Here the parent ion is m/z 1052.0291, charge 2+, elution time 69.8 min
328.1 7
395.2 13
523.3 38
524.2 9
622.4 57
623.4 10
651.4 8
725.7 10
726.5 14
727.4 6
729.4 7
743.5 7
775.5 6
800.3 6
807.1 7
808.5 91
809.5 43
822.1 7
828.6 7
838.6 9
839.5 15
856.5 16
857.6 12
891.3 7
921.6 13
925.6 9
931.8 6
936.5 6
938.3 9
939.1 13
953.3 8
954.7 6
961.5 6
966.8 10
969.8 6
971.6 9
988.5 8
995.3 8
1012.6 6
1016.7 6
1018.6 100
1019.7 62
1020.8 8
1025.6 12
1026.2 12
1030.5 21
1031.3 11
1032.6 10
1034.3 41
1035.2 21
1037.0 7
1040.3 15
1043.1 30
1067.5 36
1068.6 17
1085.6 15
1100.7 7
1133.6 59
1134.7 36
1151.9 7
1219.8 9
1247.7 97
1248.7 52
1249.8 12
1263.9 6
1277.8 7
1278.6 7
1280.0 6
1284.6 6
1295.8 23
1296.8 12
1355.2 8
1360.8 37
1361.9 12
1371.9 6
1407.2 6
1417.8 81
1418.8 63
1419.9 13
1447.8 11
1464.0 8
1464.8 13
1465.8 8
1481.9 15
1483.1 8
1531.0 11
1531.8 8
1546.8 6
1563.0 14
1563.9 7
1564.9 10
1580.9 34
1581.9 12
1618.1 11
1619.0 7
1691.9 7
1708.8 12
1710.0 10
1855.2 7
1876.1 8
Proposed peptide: QVEESLGLNDPIWVQYGR, near certain, 99%
PTMs: none; Elemental formula: C94H143N25O30; Theoretical neutral mass: 2102.0433 Da; Error: +0.2 ppm; Share of listed intensity explained: 71%; Bond coverage: 13 of 17; Order not shown by the fragments: Q1-V2, Y16-R18
Annotation: 1018.6 (y8), 1247.7 (y10), 808.5 (y6), 1417.8 (y12), 1418.8 (y12 13C), 1019.7 (y8 13C), 1133.6 (y9), 622.4 (y5), 1248.7 (y10 13C), 809.5 (y6 13C), 523.3 (y4), 1360.8 (y11), 1067.5 (b10-H2O), 1134.7 (y9 13C), 1580.9 (b14), 1043.1 (prec-H2O++), 1295.8 (b12), 1068.6 (b10-H2O 13C), 856.5 (b8), 1085.6 (b10), 1481.9 (b13), 839.5 (b8-NH3), 726.5 (b7-NH3), 921.6 (y7), 395.2 (y3), 1464.8 (b13-NH3), 1581.9 (b14 13C), 1708.8 (b15), 1296.8 (b12 13C), 1361.9 (y11 13C), 1531.0 (y13), 1618.1 (y14), 1710.0 (b15 13C), 623.4 (y5 13C), 524.2 (y4 13C), 838.6 (b8-H2O), 1465.8 (b13-NH3 13C), 1531.8 (y13 13C), 1876.1 (y16), 1691.9 (b15-NH3), 1278.6 (b12-NH3), 1277.8 (b12-H2O), 828.6 (a8), 1619.0 (y14 13C), 743.5 (b7), 727.4 (b7-NH3 13C)

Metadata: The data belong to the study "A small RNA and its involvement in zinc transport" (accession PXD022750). Organism(s): Haloferax volcanii. Conditions of this sample: strain: H66; genotype: wild type; material: cells; extract: cytosolic fraction; medium: Hv-Ca medium with uracil; time: exponential phase (OD650 0.6-0.74). Digestion: trypsin. Acquired on LTQ Orbitrap Velos with CID. Expect fragment mass errors of up to 0.5 m/z.